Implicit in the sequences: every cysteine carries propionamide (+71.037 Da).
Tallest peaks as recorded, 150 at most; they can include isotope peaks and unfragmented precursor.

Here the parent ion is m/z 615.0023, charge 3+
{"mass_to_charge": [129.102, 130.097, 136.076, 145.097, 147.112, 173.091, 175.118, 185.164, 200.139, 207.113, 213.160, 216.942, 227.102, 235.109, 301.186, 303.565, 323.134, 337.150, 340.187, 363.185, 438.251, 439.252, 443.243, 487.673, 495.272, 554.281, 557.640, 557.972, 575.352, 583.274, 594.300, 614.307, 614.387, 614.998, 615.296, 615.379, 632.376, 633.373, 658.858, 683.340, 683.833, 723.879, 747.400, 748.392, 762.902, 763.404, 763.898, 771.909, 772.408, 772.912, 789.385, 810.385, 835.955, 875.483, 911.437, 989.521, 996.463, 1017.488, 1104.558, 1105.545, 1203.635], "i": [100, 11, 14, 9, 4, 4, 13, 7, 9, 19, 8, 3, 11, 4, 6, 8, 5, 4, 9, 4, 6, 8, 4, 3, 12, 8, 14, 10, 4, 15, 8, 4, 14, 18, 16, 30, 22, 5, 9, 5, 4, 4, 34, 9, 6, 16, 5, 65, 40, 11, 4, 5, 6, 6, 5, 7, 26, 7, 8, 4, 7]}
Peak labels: 175.118 [y1], 575.352 [y5], 632.376 [y6], 747.400 [y7], 875.483 [y8], 438.251 [y8^2+], 989.521 [y9], 495.272 [y9^2+], 1104.558 [y10], 1203.635 [y11], 658.858 [y12^2+], 771.909 [y14^2+], 835.955 [y15^2+], 557.640 [y15^3+], 173.091 [b2], 301.186 [b3], 762.902 [y14-H2O^2+], 763.404 [y14-NH3^2+], 145.097 [a2], 614.998 [precursor^3+], 185.164 [int(IV-CO)], 200.139 [int(AK)], 213.160 [int(IV)], 227.102 [int(PE)], 340.187 [int(PEI)], 439.252 [int(PEIV)], 554.281 [int(PEIVD)], 557.972 [y15^3+ M+1], 633.373 [y6 M+1], 772.408 [y14^2+ M+1], 772.912 [y14^2+ M+2]
Best hit: TAKPEIVDNKDGTVTVR
Assignment confidence: almost certain, 99%
Lower-ranked matches: none close
Modified residues: none
Chemical formula: C78H135N23O28
Monoisotopic mass: 1841.9847 Da
Cleavages seen: 11 of 16
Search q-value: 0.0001
From protein: Filamin B (FLNB, E1BKX7)
Protein positions: 1802-1818
Organism: Bos taurus

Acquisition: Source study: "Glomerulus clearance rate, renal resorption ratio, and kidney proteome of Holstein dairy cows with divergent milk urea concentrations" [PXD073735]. The sample under study is from Bos taurus. Experimental condition: strain: German Holstein; material: kidney cortex and medulla; medium: total mixed ration, 15% crude protein. The proteins had been digested by trypsin. Acquired on Q Exactive HF.